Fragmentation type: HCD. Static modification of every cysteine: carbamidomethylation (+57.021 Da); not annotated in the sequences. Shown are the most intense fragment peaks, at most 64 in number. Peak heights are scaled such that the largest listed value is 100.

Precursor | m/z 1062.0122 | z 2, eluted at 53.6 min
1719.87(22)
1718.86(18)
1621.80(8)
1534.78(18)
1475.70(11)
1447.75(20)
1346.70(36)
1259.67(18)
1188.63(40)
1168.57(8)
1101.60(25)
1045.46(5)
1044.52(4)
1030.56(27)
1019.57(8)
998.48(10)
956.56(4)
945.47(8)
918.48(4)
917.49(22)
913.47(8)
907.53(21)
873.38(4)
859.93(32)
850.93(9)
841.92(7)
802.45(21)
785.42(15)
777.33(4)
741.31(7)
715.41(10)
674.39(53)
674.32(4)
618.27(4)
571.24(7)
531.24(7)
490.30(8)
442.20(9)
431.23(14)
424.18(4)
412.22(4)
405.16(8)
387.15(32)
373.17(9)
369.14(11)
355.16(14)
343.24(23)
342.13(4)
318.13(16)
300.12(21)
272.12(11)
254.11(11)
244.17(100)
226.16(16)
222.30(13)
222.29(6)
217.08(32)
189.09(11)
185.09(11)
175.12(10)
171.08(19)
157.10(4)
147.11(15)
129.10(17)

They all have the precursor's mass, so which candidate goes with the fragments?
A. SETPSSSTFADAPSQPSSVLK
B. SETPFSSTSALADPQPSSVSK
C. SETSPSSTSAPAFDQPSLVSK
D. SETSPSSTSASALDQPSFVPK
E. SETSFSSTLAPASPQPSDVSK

The answer is SETSPSSTSASALDQPSFVPK, option D. Matched b and y ions by option: 8 for A, 3 for B, 13 for C, 20 for D and 6 for E.

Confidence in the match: 99%
Peaks accounted for: 129.10 = y1-H2O; 147.11 = y1; 157.10 = int. SP-CO; 185.09 = int. SP; 189.09 = a2; 217.08 = b2; 226.16 = y2-H2O; 244.17 = y2; 254.11 = int. SPS-H2O; 272.12 = int. SPS; 300.12 = b3-H2O; 318.13 = b3; 343.24 = y3; 373.17 = int. TSPS; 387.15 = b4-H2O; 405.16 = b4; 431.23 = int. PSFV; 490.30 = y4; 531.24 = int. PSSTSA; 571.24 = b6-H2O; 674.39 = y6; 777.33 = b8; 785.42 = y7-NH3; 802.45 = y7; 850.93 = y17-H2O 2+; 859.93 = y17 2+; 945.47 = y19-NH3 2+; 1030.56 = y9; 1101.60 = y10; 1188.63 = y11; 1259.67 = y12; 1346.70 = y13; 1447.75 = y14; 1534.78 = y15; 1621.80 = y16; 1718.86 = y17; 1719.87 = y17 isotope